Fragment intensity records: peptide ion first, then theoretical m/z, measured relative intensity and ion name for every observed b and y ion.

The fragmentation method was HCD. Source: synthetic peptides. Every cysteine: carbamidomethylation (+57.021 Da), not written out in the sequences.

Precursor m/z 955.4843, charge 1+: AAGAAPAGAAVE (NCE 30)
614.31|1000 <y_7>
638.33|340 <b_9>
567.29|330 <b_8>
342.18|250 <b_5>
271.14|210 <b_4>
709.36|200 <b_10>
510.27|160 <b_7>
685.35|150 <y_8>
808.43|140 <b_11>
200.10|60 <b_3>

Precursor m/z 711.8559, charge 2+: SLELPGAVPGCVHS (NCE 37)
201.12|1000 <b_2>
656.28|990 <y_6>
330.17|650 <b_3>
243.11|280 <y_2>
980.46|220 <y_10>
342.18|60 <y_3>
755.35|60 <y_7>
883.41|60 <y_9>
502.21|50 <y_4>
559.23|50 <y_5>
490.73|40 <y_10++>
443.25|20 <b_4>
826.39|20 <y_8>
547.28|10 <y_11++>

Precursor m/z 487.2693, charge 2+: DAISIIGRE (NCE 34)
674.38|1000 <y_6>
474.27|410 <y_4>
587.35|240 <y_5>
187.07|230 <b_2>
361.18|220 <y_3>
300.16|100 <b_3>
787.47|100 <y_7>
387.19|70 <b_4>
148.06|40 <y_1>
304.16|10 <y_2>

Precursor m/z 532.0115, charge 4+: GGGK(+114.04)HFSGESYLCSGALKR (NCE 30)
631.39|1000 <y_6>
791.42|850 <y_7>
544.36|510 <y_5>
577.80|490 <y_10++>
611.27|490 <b_11++>
671.00|480 <y_17+++>
396.21|390 <y_7++>
452.76|370 <y_8++>
714.35|370 <y_13++>
670.84|360 <y_12++>
115.05|250 <b_2>
529.74|240 <b_10++>
904.50|230 <y_8>
534.29|200 <y_9++>
667.81|200 <b_12++>
316.20|180 <y_6++>
551.27|180 <b_5>
175.12|170 <y_1>
416.30|160 <y_3>
487.34|160 <y_4>
486.22|150 <b_9++>
642.32|140 <y_11++>
651.99|120 <y_16+++>
272.68|110 <y_5++>
393.19|110 <b_7++>
690.01|100 <y_18+++>
303.21|80 <y_2>
571.28|80 <y_15+++>
971.43|70 <b_9>
785.37|60 <b_7>
787.89|60 <y_14++>
244.17|50 <y_4++>
349.67|50 <b_6++>
856.41|50 <y_15++>
1058.46|50 <b_10>
698.34|40 <b_6>
276.14|30 <b_5++>
385.54|30 <y_10+++>
525.59|30 <y_14+++>
1067.57|30 <y_9>
1221.53|30 <b_11>
172.07|20 <b_3>
302.17|20 <y_8+++>

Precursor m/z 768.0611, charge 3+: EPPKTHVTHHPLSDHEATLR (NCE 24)
569.80|1000 <y_10++>
1138.59|1000 <y_10>
1038.54|667 <y_18++>
638.33|500 <y_11++>
582.80|333 <b_10++>
726.39|333 <y_6>
875.44|333 <y_15++>
925.97|333 <y_16++>
757.38|167 <y_13++>

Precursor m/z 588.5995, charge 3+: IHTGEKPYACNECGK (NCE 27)
757.32|1000 <y_13++>
251.15|420 <b_2>
706.80|140 <y_12++>
1098.43|140 <y_9>
549.72|80 <y_9++>
352.20|50 <b_3>
767.28|50 <y_6>
838.32|50 <y_7>
364.16|40 <y_3>
613.77|40 <y_10++>
579.27|30 <b_10++>
825.85|30 <y_14++>
1001.38|30 <y_8>
204.13|20 <y_2>
538.26|20 <b_5>
607.25|20 <y_5>
666.36|20 <b_6>
382.21|10 <b_7++>

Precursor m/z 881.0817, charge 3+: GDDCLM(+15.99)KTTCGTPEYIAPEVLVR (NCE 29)
712.44|1000 <y_6>
783.47|890 <y_7>
1285.72|570 <y_11>
896.56|530 <y_8>
1059.62|390 <y_9>
643.36|300 <y_11++>
1356.52|220 <b_12>
1188.66|140 <y_10>
356.72|120 <y_6++>
486.34|80 <y_4>
1038.42|70 <b_9>
175.12|60 <y_1>
708.23|60 <b_6>
791.81|60 <b_14++>
561.20|50 <b_5>
678.77|50 <b_12++>
873.34|50 <b_15++>
615.38|40 <y_5>
836.33|40 <b_7>
387.27|30 <y_3>
392.24|30 <y_7++>
937.38|30 <b_8>
1255.48|30 <b_11>
1582.62|30 <b_14>
274.19|20 <y_2>
288.08|20 <b_3>
448.11|20 <b_4>
628.24|20 <b_11++>
727.29|20 <b_13++>
1041.02|20 <y_18++>
1198.45|20 <b_10>
1443.78|20 <y_13>
965.40|10 <b_17++>

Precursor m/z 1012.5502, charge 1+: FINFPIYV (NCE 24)
491.29|1000 <y_4>
375.20|260 <b_3>
895.47|230 <b_7>
522.27|220 <b_4>
732.41|210 <b_6>
638.35|190 <y_5>
619.32|100 <b_5>
281.15|80 <y_2>
752.40|80 <y_6>
261.16|20 <b_2>

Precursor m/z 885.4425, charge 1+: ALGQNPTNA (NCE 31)
402.20|1000 <y_4>
484.25|290 <b_5>
516.24|250 <y_5>
204.10|120 <y_2>
370.21|120 <b_4>
305.15|110 <y_3>
185.13|100 <b_2>
701.32|60 <y_7>
682.35|50 <b_7>
796.39|50 <b_8>

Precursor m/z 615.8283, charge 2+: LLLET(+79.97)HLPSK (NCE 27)
1004.48|1000 <y_8>
331.20|860 <y_3>
502.74|820 <y_8++>
559.29|790 <y_9++>
227.18|720 <b_2>
900.46|440 <b_7>
891.40|210 <y_7>
147.11|170 <y_1>
762.35|150 <y_6>
581.34|140 <y_5>
787.38|140 <b_6>
340.26|110 <b_3>
1084.54|110 <b_9>
444.28|100 <y_4>
234.14|90 <y_2>

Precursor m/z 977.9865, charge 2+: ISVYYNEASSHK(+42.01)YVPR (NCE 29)
272.17|1000 <y_2>
1086.57|750 <y_9>
1329.65|740 <y_11>
1015.53|690 <y_8>
1215.61|470 <y_10>
1492.72|440 <y_12>
534.30|360 <y_4>
746.86|350 <y_12++>
928.50|330 <y_7>
828.39|320 <y_13++>
877.93|310 <y_14++>
300.19|290 <b_3>
841.47|280 <y_6>
704.41|240 <y_5>
371.24|210 <y_3>
201.12|130 <b_2>
665.33|130 <y_11++>
1655.78|130 <y_13>
175.12|120 <y_1>
463.26|70 <b_4>

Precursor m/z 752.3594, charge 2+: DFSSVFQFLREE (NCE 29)
968.48|1000 <y_7>
821.42|360 <y_6>
263.10|310 <b_2>
693.36|280 <y_5>
433.20|260 <y_3>
1154.58|260 <y_9>
1241.62|220 <y_10>
1067.55|190 <y_8>
546.29|180 <y_4>
350.13|90 <b_3>
1227.62|70 <b_10>
437.17|20 <b_4>